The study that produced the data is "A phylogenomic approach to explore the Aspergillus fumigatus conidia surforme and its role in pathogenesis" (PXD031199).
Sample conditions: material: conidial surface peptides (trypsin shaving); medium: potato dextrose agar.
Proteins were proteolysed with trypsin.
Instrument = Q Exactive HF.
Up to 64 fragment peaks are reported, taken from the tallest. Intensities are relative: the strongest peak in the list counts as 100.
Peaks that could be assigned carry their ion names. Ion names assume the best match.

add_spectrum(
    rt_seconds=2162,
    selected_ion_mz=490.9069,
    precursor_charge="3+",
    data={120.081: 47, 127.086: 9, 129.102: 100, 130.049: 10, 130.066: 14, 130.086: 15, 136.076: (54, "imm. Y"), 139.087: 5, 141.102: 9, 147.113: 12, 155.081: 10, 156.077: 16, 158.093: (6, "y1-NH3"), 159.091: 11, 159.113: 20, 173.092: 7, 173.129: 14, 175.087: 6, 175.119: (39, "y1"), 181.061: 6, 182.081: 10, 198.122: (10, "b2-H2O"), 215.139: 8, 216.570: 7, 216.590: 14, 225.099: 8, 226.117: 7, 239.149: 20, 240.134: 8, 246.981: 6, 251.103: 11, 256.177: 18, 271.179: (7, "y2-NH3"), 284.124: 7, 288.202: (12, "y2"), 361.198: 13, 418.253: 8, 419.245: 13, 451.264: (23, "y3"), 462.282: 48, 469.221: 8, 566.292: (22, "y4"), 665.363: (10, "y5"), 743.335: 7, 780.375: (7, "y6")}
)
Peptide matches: {"KSTASESDVDYLR": "99%"}
Chemical formula: C61H99N17O25 | Mass error: -0.6 ppm | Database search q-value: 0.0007 | Observed mass: 1469.699 Da